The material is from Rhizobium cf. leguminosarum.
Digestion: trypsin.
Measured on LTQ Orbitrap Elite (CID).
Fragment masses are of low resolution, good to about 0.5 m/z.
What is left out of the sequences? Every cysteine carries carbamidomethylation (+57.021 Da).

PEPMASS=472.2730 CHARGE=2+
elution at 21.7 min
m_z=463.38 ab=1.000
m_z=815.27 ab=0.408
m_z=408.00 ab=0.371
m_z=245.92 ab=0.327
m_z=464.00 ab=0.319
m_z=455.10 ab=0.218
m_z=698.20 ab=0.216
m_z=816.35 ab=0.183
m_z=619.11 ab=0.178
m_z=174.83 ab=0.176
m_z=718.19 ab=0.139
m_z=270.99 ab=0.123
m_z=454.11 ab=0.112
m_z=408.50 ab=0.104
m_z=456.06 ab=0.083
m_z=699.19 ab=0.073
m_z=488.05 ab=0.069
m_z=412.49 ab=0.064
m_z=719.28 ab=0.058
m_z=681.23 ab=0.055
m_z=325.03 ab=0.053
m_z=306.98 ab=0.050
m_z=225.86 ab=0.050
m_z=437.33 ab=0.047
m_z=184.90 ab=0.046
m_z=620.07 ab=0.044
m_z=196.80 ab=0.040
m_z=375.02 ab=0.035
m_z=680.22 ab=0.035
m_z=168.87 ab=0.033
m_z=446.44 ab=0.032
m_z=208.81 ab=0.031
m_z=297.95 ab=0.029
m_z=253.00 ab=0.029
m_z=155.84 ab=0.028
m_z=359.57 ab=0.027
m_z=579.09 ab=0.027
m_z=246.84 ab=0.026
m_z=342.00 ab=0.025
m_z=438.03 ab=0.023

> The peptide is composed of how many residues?
The peptide is 8 residues long.

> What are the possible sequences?
1. KPVMIEAR	near certain

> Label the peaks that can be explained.
463.38 = precursor-H2O++, 815.27 = y7+, 408.00 = y7++, 245.92 = y2+, 464.00 = precursor-NH3++, 698.20 = b6+, 816.35 = y7+ iso1, 619.11 = y5+, 174.83 = y1+, 718.19 = y6+, 699.19 = b6+ iso1, 488.05 = y4+, 719.28 = y6+ iso1, 681.23 = b6-NH3+, 325.03 = b3+, 306.98 = b3-H2O+, 225.86 = b2+, 620.07 = y5+ iso1, 375.02 = y3+, 680.22 = b6-H2O+, 359.57 = y6++, 438.03 = b4-H2O+

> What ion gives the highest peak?
m/z 463.38: precursor-H2O++, the whole peptide after loss of water.

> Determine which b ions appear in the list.
b2, b3 and b6.

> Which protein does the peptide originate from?
Cobalamin biosynthesis protein CobW (A4A59_18580, A0A154IIM6, Rhizobium leguminosarum), residues 207 to 214 (shared; other genes: 8).